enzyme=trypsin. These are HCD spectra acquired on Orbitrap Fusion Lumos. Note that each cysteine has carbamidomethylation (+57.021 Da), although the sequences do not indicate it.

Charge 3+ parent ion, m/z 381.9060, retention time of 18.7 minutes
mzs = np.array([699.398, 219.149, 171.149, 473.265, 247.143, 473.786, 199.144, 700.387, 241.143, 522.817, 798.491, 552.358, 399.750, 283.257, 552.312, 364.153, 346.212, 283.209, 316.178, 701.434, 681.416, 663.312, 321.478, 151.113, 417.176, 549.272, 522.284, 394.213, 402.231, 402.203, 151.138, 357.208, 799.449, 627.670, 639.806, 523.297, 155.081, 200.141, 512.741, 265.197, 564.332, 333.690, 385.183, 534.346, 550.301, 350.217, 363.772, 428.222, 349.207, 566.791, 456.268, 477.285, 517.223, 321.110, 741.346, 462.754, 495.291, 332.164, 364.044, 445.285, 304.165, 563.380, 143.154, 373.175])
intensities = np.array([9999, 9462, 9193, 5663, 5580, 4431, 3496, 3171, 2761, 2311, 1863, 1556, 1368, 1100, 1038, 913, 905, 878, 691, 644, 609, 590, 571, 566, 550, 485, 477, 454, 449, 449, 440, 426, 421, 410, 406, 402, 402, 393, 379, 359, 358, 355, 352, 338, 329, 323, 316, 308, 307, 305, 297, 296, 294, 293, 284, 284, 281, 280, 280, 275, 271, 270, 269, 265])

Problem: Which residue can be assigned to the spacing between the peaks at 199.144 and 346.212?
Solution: For a gap of 147.068, the match is phenylalanine (F), with residue mass 147.068.

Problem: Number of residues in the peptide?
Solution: A total of 10 residues.

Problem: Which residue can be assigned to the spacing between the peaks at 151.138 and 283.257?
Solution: Between the peaks lies a gap of 132.119, matching lysine (K) with a SILAC label, for which the residue mass is 132.120.

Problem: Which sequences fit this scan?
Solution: VVFVFGPDK[Label:2H(4)]K[Label:2H(4)], very strong

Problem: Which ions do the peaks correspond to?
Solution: y1 151.138; y2 283.257; y5 552.358; y6²⁺ 350.217; y7 798.491; y7²⁺ 399.750; y9²⁺ 522.817; b2 199.144; b3 346.212; y5-H2O 534.346; y6-H2O 681.416; a2 171.149; int(VFG) 304.165; int(FVF) 394.213; int(GPDK[Label:2H(4)]) 402.231; int(FGPD) 417.176

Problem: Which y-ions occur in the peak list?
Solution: y1, y2, y5, y6, y7 and y9.